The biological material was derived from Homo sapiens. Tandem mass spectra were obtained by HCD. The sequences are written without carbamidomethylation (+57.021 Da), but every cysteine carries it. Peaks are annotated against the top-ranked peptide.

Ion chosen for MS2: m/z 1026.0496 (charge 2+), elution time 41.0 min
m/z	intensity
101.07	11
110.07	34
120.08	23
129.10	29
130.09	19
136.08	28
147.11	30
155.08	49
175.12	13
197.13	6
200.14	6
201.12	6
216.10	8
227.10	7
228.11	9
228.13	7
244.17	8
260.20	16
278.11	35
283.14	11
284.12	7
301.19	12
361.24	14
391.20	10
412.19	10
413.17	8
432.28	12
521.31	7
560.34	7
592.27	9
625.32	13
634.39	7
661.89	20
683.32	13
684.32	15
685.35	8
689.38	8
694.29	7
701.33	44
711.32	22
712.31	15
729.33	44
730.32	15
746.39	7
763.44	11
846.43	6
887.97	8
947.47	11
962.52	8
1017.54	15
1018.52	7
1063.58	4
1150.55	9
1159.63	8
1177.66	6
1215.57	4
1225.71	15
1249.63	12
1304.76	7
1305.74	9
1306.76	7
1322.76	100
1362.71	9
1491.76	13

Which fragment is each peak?
147.11: y1 +K, 260.20: y2 +I, 361.24: y3 +T, 432.28: y4 +A, 560.34: y5 +Q, 689.38: y6 +E, 1225.71: y11, 1322.76: y12 +P, 661.89: y12++, 278.11: b2 +YN, 391.20: b3 +L, 592.27: b5 +NS, 729.33: b6 +H, 1150.55: b10, 1249.63: b11 +V, 625.32: b11++, 1362.71: b12 +L, 1491.76: b13 +E, 746.39: b13++, 129.10: y1-H2O, 130.09: y1-NH3, 1304.76: y12-H2O, 1305.74: y12-NH3, 711.32: b6-H2O, 712.31: b6-NH3, 1018.52: b9-H2O, 701.33: a6, 1017.54: parent-NH3++, 200.14: internal NL-CO, 228.13: internal NL, 521.31: internal PPLNV, 634.39: internal PPLNVL, 101.07: imm. Q, 110.07: imm. H, 136.08: imm. Y

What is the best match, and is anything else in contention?
YNLNSHPPLNVLEQATIK
Assignment confidence: 0.99
Competing matches: none

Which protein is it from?
E3 ubiquitin-protein ligase UBR5 (UBR5, O95071), residues 32 to 49.

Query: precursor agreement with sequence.
The error is 0.0 ppm, given a calculated m/z of 1026.0496.

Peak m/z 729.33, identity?
It is b6 at m/z 729.33: the first 6 residues (YNLNSH), charge 1+.

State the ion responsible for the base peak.
m/z 1322.76, ion y12, the last 12 residues (PPLNVLEQATIK), charge 1+.